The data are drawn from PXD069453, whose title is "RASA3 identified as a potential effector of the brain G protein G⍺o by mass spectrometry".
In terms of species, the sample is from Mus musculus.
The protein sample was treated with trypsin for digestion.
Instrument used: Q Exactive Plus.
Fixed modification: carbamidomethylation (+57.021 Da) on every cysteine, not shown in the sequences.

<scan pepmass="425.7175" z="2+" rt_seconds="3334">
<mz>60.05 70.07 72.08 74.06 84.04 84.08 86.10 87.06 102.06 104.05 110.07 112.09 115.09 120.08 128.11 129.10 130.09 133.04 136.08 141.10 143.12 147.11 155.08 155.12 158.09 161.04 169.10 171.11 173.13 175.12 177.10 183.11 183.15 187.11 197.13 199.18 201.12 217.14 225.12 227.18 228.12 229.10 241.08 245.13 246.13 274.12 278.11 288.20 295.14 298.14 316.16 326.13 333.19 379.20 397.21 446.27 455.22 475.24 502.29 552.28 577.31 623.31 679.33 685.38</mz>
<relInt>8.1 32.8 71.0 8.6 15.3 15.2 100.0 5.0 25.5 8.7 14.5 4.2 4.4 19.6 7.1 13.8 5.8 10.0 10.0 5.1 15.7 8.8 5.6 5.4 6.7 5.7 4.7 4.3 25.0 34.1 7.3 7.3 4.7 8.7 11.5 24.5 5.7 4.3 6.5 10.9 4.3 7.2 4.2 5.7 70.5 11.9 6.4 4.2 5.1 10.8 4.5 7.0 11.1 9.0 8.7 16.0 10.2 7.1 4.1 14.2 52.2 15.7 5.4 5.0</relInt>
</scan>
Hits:
1. CIMLASR (98%)
Modifications: only the fixed ones | Formula: C34H63N11O10S2 | Mass error: +0.4 ppm | Matched intensity: 38% | Cleavages seen: 4 of 6 | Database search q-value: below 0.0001 | Precursor neutral mass: 849.420 Da | Stretches of unproven order: C1-I2, A5-S6
Ion assignments:
ion	m/z
y1	175.12
y3	333.19
y4	446.27
y5	577.31
b2	274.12
y1-NH3	158.09
y2-NH3	245.13
y3-NH3	316.16
a1	133.04
a2	246.13
imm. S	60.05
imm. L/I	86.10
imm. M	104.05
imm. R-NH3	112.09